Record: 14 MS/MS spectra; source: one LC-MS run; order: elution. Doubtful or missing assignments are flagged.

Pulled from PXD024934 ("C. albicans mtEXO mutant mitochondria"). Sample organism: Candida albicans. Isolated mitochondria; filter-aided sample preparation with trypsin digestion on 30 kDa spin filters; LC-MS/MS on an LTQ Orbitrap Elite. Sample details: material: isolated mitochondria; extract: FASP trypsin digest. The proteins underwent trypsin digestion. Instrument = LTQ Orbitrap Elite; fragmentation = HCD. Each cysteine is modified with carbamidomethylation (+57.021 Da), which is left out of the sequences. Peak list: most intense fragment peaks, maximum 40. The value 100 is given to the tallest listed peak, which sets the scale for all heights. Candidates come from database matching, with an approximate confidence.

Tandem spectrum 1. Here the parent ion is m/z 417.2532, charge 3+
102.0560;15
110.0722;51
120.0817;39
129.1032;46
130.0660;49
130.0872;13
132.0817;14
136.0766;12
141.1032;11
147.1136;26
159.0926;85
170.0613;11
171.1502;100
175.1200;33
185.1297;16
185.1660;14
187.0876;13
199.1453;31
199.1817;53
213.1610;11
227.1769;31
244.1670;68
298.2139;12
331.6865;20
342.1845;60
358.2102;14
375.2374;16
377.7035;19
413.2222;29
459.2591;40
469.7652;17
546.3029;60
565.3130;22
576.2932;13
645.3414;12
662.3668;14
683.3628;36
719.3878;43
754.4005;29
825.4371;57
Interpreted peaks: {"y_1": 175.1200, "y_3": 375.2374, "y_5": 546.3029, "y_6": 683.3628, "y_6(2+)": 342.1845, "y_7": 754.4005, "y_7(2+)": 377.7035, "y_8": 825.4371, "y_8(2+)": 413.2222, "y_9(2+)": 469.7652, "b_2": 199.1453, "y_3-17": 358.2102, "a_2": 171.1502, "int. IA": 185.1297, "int. VL-28": 185.1660, "int. LI-28": 199.1817, "int. VL": 213.1610, "int. LI": 227.1769, "int. LIA": 298.2139, "immonium H": 110.0722}
Peptide call: VVLIAAHGNSLR
Match probability: 0.99
Mods: none
Matched intensity: 55%
Protein match: Phosphoglycerate mutase (GPM1, P82612)

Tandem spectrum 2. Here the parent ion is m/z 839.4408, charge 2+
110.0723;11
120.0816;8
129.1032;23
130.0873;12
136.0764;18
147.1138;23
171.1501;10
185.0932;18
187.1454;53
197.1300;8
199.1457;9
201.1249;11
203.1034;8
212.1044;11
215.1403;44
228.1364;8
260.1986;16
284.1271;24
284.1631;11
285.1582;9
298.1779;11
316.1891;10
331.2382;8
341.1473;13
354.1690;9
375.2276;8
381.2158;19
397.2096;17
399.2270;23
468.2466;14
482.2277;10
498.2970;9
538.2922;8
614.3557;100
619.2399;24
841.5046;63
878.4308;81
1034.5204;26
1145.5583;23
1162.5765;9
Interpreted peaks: {"y_1": 147.1138, "y_2": 260.1986, "y_3": 375.2276, "y_4": 538.2922, "y_7": 878.4308, "y_9": 1034.5204, "y_10": 1162.5765, "b_2": 215.1403, "b_3": 316.1891, "y_1-18": 129.1032, "y_1-17": 130.0873, "y_10-17": 1145.5583, "b_2-18": 197.1300, "b_3-18": 298.1779, "b_4-18": 399.2270, "b_5-18": 498.2970, "a_2": 187.1454, "int. TT-18": 185.0932, "int. TV": 201.1249, "int. TT": 203.1034, "int. PN": 212.1044, "int. VQ": 228.1364, "int. VQG": 285.1582, "int. PNE": 341.1473, "int. PNEYD": 619.2399, "immonium Y": 136.0764}
Peptide call: TLTTVQGVPNEYDLK
Match probability: 0.99
Mods: none
Matched intensity: 62%
Protein match: Translation initiation factor eIF1 (SUI1, Q59LQ6)

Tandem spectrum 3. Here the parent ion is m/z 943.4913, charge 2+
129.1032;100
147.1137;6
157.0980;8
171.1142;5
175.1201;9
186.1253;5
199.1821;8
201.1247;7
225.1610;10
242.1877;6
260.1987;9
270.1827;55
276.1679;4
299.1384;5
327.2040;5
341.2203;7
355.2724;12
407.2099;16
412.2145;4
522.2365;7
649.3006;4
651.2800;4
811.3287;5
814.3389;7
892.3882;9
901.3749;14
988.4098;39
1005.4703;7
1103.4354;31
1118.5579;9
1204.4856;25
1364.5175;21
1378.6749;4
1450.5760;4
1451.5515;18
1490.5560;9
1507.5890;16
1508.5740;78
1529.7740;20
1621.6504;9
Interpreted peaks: {"y_1": 147.1137, "y_2": 260.1987, "y_5": 649.3006, "y_7": 892.3882, "y_8": 1005.4703, "y_9": 1118.5579, "y_13": 1529.7740, "y_1-18": 129.1032, "y_2-18": 242.1877, "a_2": 201.1247}
Peptide call: DLKPSNILINENCDLK
Match probability: 0.90
Mods: only the fixed ones
Matched intensity: 28%
Protein match: Mitogen-activated protein kinase HOG1 (HOG1, Q92207)

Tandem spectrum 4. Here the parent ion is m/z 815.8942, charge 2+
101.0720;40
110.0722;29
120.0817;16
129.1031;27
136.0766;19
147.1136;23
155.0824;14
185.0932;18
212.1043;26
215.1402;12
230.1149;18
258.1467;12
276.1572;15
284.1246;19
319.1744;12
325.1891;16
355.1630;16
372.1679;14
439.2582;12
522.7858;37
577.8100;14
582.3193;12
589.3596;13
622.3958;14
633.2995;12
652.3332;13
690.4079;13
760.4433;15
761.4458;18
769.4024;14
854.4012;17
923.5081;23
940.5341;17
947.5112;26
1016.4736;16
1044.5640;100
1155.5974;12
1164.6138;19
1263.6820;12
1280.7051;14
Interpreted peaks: {"y_1": 147.1136, "y_9": 1016.4736, "y_1-18": 129.1031, "immonium F": 120.0817}
Peptide call: GGASGTAISFFTEGNSK
Match probability: 0.60

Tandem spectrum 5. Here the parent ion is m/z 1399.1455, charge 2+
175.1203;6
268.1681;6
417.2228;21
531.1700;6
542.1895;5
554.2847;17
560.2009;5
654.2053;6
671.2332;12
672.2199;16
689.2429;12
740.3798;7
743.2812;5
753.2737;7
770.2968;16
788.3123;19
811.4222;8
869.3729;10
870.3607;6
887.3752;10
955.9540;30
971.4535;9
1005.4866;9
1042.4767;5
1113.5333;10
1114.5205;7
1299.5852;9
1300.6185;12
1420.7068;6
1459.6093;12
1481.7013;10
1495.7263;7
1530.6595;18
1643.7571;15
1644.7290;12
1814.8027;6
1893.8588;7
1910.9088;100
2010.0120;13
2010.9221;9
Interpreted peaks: {"y_1": 175.1203, "y_4": 417.2228, "y_5": 554.2847, "y_7": 740.3798, "y_8": 811.4222, "y_9": 971.4535, "y_10": 1042.4767, "y_11": 1113.5333, "y_13": 1299.5852, "y_14": 1459.6093, "y_15": 1530.6595, "y_16": 1643.7571, "y_19": 1910.9088, "y_19(2+)": 955.9540, "y_20": 2010.0120, "y_20(2+)": 1005.4866, "b_6": 560.2009, "b_7": 689.2429, "b_8": 788.3123, "b_9": 887.3752, "y_19-17": 1893.8588, "b_6-18": 542.1895, "b_7-18": 671.2332, "b_7-17": 672.2199, "b_8-18": 770.2968, "b_9-18": 869.3729, "b_9-17": 870.3607, "int. PGL": 268.1681}
Peptide call: SADGNDEVVPGLLACGEAACASVHGANR
Match probability: 0.99
Mods: only the fixed ones
Matched intensity: 81%
Protein match: Succinate dehydrogenase [ubiquinone] flavoprotein subunit, mitochondrial (SDH12, Q5A1E8)

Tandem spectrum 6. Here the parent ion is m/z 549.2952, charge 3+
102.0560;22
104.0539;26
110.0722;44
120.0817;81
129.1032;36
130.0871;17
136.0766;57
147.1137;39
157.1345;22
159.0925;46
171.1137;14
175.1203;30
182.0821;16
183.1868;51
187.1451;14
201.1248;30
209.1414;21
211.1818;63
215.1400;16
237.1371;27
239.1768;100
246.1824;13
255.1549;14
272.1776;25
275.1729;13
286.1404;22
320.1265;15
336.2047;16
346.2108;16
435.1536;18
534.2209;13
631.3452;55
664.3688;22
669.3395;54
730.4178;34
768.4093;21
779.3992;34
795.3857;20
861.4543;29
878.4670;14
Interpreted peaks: {"y_1": 147.1137, "y_2": 246.1824, "y_6": 664.3688, "y_7": 779.3992, "y_8": 878.4670, "b_2": 237.1371, "b_3": 336.2047, "b_6": 669.3395, "b_7": 768.4093, "y_1-18": 129.1032, "y_1-17": 130.0871, "a_2": 209.1414, "int. GEV": 286.1404, "int. DGF": 320.1265, "int. DGFD": 435.1536, "immonium E": 102.0560, "immonium H": 110.0722, "immonium F": 120.0817}
Peptide call: HVVFGEVVDGFDVVK
Match probability: 0.99
Mods: none
Matched intensity: 42%
Protein match: Peptidyl-prolyl cis-trans isomerase (CPR3, Q5ALM6)

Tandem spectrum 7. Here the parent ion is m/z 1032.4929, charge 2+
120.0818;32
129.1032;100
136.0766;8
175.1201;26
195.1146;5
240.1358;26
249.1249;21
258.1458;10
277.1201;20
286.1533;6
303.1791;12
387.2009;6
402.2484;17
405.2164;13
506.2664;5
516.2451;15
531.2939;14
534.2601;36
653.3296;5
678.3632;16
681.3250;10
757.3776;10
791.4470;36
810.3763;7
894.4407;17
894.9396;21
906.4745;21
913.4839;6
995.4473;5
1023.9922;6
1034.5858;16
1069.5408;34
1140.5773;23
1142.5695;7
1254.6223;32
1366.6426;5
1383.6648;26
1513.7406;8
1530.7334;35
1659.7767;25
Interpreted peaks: {"y_1": 175.1201, "y_2": 303.1791, "y_3": 402.2484, "y_4": 531.2939, "y_5": 678.3632, "y_6": 791.4470, "y_7": 906.4745, "y_8": 1069.5408, "y_9": 1140.5773, "y_10": 1254.6223, "y_11": 1383.6648, "y_12": 1530.7334, "y_13": 1659.7767, "y_14(2+)": 894.4407, "b_2": 277.1201, "b_3": 405.2164, "b_4": 534.2601, "b_5": 681.3250, "b_6": 810.3763, "b_8": 995.4473, "y_2-17": 286.1533, "y_11-17": 1366.6426, "b_4-18": 516.2451, "a_2": 249.1249, "a_4": 506.2664, "a_5": 653.3296, "precursor-17(2+)": 1023.9922, "int. EK-18": 240.1358, "int. EK": 258.1458, "immonium F": 120.0818, "immonium Y": 136.0766, "y_14(2+) 13C": 894.9396}
Peptide call: FEKEFENAYDLFEVQR
Match probability: 0.99
Mods: none
Matched intensity: 79%
Protein match: Cytochrome c oxidase subunit 6, mitochondrial (COX6, A0A1D8PH08)

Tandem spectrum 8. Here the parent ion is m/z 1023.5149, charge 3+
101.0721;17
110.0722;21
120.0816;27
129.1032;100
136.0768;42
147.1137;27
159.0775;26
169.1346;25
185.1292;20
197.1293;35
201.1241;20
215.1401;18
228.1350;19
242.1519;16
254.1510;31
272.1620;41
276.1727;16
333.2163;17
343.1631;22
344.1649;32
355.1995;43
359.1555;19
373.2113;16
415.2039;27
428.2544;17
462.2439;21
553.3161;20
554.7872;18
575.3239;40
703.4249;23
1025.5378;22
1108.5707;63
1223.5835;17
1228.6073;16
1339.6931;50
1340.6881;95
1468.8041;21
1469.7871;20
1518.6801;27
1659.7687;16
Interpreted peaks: {"y_1": 147.1137, "y_4": 553.3161, "y_9": 1108.5707, "y_9(2+)": 554.7872, "b_2": 159.0775, "b_3": 272.1620, "b_4": 373.2113, "y_1-18": 129.1032, "b_3-18": 254.1510, "b_4-18": 355.1995, "immonium Q": 101.0721, "immonium H": 110.0722, "immonium F": 120.0816, "immonium Y": 136.0768}
Peptide call: SALTIQLIQSHFVDEYDPTIEDSYRK
Match probability: 0.90
Mods: none
Matched intensity: 42%
Protein match: Ras-like protein 1 (RAS1, Q59XU5)

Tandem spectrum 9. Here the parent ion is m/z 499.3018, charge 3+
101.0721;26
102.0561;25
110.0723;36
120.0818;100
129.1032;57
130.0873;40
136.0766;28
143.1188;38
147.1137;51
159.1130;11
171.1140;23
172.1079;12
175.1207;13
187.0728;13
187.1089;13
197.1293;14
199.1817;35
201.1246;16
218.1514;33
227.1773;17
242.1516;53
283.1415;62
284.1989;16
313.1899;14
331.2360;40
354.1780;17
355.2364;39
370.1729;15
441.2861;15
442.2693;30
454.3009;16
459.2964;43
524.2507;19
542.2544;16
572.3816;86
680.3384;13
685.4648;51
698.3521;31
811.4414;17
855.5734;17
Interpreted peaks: {"y_1": 147.1137, "y_2": 218.1514, "y_3": 331.2360, "y_4": 459.2964, "y_5": 572.3816, "y_6": 685.4648, "y_8": 855.5734, "b_4": 354.1780, "b_6": 542.2544, "b_8": 698.3521, "b_9": 811.4414, "y_1-18": 129.1032, "y_1-17": 130.0873, "y_2-17": 201.1246, "y_4-18": 441.2861, "y_4-17": 442.2693, "b_6-18": 524.2507, "b_8-18": 680.3384, "int. GL-28": 143.1188, "int. GL": 171.1140, "int. LL-28": 199.1817, "int. LL": 227.1773, "int. IQ": 242.1516, "int. PGQ": 283.1415, "int. GLL": 284.1989, "int. QLA": 313.1899, "int. LIQ": 355.2364, "int. PGQS": 370.1729, "immonium Q": 101.0721}
Peptide call: APGQSTVGLLIQLAK
Match probability: 0.99
Mods: none
Matched intensity: 77%
Protein match: Mitochondrial thiamine pyrophosphate carrier 1 (MIR1, Q5AP79)

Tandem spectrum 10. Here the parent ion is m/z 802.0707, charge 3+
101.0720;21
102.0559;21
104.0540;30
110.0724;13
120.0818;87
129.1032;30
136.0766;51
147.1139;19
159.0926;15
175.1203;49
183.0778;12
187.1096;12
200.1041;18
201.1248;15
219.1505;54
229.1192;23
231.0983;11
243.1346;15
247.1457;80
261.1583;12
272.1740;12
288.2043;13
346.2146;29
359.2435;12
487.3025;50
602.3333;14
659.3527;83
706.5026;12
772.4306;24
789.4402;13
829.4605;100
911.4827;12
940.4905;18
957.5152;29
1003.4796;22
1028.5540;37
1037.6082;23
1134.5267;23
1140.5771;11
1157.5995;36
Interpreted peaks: {"y_1": 175.1203, "y_2": 288.2043, "y_3": 359.2435, "y_4": 487.3025, "y_5": 602.3333, "y_6": 659.3527, "y_7": 772.4306, "y_8": 829.4605, "y_9": 957.5152, "y_10": 1028.5540, "y_11": 1157.5995, "b_2": 247.1457, "b_3": 346.2146, "b_9": 1003.4796, "b_10": 1134.5267, "y_9-17": 940.4905, "y_11-17": 1140.5771, "a_2": 219.1505, "int. AQ": 200.1041, "int. LD-28": 201.1248, "int. LD": 229.1192, "int. LE": 243.1346, "immonium Q": 101.0720, "immonium E": 102.0559, "immonium M": 104.0540, "immonium F": 120.0818}
Peptide call: VFVLDEADNMLEAQGLGDQAIR
Match probability: 0.99
Mods: none
Matched intensity: 79%
Protein match: ATP-dependent RNA helicase DBP5 (DBP5, Q5AJD0)

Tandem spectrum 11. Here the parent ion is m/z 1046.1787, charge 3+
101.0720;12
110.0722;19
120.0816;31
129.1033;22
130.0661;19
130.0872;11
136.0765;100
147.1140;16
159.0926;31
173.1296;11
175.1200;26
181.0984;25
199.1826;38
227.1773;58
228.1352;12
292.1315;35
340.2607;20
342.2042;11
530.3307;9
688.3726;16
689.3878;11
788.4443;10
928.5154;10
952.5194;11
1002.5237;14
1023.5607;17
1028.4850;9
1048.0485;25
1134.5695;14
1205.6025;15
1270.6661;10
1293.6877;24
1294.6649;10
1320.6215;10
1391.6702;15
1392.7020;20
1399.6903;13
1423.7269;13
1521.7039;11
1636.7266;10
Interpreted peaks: {"y_1": 147.1140, "y_5": 530.3307, "y_9": 952.5194, "y_10": 1023.5607, "y_13": 1293.6877, "b_2": 292.1315, "y_1-18": 129.1033, "y_1-17": 130.0872, "y_14-17(2+)": 688.3726, "int. NL": 228.1352, "immonium Q": 101.0720, "immonium H": 110.0722, "immonium F": 120.0816, "immonium Y": 136.0765, "immonium W": 159.0926}
Peptide call: YQLGDNNNLFDWTYVGNVADAHVLAAQK
Match probability: 0.60

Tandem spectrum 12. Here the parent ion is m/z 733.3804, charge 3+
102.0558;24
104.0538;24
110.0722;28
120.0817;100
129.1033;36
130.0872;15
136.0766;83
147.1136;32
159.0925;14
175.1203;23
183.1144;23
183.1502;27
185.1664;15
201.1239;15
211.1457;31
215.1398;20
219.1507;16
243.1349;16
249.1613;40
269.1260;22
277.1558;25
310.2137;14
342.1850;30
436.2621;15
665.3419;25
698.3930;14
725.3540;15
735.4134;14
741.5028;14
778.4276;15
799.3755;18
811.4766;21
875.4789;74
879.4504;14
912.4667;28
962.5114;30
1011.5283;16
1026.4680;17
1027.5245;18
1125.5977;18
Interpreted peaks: {"y_1": 175.1203, "y_6": 665.3419, "y_7": 778.4276, "y_8": 875.4789, "y_9": 962.5114, "b_2": 277.1558, "y_16-17(2+)": 879.4504, "a_2": 249.1613, "int. LS-18": 183.1144, "int. PL-28": 183.1502, "int. LS": 201.1239, "int. PL": 211.1457, "int. IE-28": 215.1398, "int. IE": 243.1349, "immonium E": 102.0558, "immonium F": 120.0817, "immonium Y": 136.0766}
Peptide call: IYFVEDIENLSPLANAYAR
Match probability: 0.90
Mods: none
Matched intensity: 56%
Protein match: Bifunctional phosphoribosylaminoimidazolecarboxamide formyltransferase/IMP cyclohydrolase (ADE17, Q5A6R2)

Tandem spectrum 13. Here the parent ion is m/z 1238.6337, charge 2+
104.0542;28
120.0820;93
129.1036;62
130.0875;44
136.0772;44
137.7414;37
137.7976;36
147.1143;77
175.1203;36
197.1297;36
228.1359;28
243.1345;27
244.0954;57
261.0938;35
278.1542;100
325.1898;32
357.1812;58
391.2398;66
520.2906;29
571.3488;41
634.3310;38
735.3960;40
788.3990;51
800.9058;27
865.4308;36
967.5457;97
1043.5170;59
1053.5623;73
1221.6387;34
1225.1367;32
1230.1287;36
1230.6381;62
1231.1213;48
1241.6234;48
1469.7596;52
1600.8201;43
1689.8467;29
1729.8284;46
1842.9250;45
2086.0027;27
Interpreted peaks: {"y_1": 147.1143, "y_2": 278.1542, "y_3": 391.2398, "y_4": 520.2906, "y_5": 634.3310, "b_8": 788.3990, "b_14": 1469.7596, "b_14(2+)": 735.3960, "b_15": 1600.8201, "b_15(2+)": 800.9058, "b_16": 1729.8284, "b_16(2+)": 865.4308, "b_17": 1842.9250, "b_19": 2086.0027, "b_19(2+)": 1043.5170, "y_1-18": 129.1036, "y_1-17": 130.0875, "precursor-17(2+)": 1230.1287, "int. LN": 228.1359, "int. LE": 243.1345, "int. NE": 244.0954, "int. EM": 261.0938, "int. ELN": 357.1812, "immonium M": 104.0542, "precursor-17(2+) 13C": 1230.6381}
Peptide call: SAGESTVRPIQTLEMELNEIMK
Match probability: 0.90
Mods: none
Matched intensity: 62%
Protein match: Glutamine--fructose-6-phosphate aminotransferase [isomerizing] (GFA1, P53704)

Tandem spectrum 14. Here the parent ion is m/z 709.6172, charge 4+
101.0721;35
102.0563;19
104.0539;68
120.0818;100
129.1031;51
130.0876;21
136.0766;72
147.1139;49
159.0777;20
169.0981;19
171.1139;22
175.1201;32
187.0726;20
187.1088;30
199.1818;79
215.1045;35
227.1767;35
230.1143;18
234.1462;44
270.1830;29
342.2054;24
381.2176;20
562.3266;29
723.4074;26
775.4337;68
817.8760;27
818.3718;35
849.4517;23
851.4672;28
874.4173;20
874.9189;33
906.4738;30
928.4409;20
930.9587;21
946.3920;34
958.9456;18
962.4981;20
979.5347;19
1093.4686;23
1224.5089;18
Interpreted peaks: {"y_1": 175.1201, "y_12(2+)": 818.3718, "y_13(2+)": 874.9189, "b_2": 171.1139, "b_3": 270.1830, "y_15-18(2+)": 958.9456, "immonium Q": 101.0721, "immonium E": 102.0563, "immonium Y": 136.0766}
Peptide call: LGVLIYEIGELEDQYIDKYDQYR
Match probability: 0.60